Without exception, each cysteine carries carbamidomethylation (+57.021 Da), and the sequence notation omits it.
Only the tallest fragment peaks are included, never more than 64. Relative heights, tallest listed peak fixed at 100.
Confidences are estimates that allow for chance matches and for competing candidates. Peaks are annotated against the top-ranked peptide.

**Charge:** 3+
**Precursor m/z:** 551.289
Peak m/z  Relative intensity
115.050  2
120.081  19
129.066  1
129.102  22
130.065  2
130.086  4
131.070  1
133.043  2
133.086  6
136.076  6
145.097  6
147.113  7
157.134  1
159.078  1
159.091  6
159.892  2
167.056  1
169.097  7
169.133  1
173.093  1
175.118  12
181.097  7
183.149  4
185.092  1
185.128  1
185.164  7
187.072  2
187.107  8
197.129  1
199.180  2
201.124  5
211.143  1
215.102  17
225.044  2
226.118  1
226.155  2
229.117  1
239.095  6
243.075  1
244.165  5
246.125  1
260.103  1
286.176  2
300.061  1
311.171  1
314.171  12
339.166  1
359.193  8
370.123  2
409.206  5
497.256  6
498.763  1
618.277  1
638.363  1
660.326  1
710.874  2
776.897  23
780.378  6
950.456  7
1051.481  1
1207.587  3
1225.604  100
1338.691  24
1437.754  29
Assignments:
- 175.118: y1
- 497.256: y4
- 1225.604: y11
- 1338.691: y12
- 1437.754: y13
- 776.897: y14^2+
- 215.102: b2
- 314.171: b3
- 1207.587: y11-18
- 710.874: y13-17^2+
- 187.107: a2
- 286.176: a3
- 169.133: int(PV-28)
- 183.149: int(IP-28)
- 197.129: int(PV)
- 211.143: int(IP)
- 311.171: int(PVN)
Interpretation: VDVIPVNLPGEHGQR + a sodium ion in place of a proton (+21.982 Da) (site open) (0.40)
Measured neutral mass: 1650.845 Da

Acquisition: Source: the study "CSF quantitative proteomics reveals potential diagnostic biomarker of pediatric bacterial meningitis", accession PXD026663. The sample derives from Homo sapiens. Sample details: material: cerebrospinal fluid. The digest was prepared with trypsin. Spectra from Q Exactive. The software merged each recognised isotope cluster into one peak at charge 1.